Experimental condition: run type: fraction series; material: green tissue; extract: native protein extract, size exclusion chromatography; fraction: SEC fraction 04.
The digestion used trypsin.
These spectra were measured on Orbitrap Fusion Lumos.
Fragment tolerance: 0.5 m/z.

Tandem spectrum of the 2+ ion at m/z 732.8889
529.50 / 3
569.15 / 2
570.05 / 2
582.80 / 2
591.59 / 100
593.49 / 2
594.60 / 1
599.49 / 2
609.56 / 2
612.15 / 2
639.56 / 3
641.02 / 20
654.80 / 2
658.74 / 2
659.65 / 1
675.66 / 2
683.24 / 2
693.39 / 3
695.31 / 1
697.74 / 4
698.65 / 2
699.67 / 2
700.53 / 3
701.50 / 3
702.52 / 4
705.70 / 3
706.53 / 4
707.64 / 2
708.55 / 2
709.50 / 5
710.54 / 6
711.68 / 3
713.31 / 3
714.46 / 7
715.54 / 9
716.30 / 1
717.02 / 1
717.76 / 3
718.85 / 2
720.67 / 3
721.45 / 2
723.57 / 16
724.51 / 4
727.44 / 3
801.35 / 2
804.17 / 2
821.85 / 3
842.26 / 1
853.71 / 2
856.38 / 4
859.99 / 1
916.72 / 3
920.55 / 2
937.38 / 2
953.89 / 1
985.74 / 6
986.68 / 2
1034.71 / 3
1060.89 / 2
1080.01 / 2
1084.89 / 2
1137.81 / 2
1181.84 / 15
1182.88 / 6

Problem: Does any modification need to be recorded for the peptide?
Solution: No, there is none to report.

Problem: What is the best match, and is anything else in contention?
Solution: LAVPVEEPPQSGNK, probability 99%

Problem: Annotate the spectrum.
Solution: 727.44 = y7, 985.74 = y9, 1181.84 = y11, 641.02 = y12^2, 709.50 = y7-H2O, 720.67 = b7-H2O, 591.59 = b6-H2O or y11^2, 723.57 = precursor-H2O^2, 986.68 = y9 13C, 1182.88 = y11 13C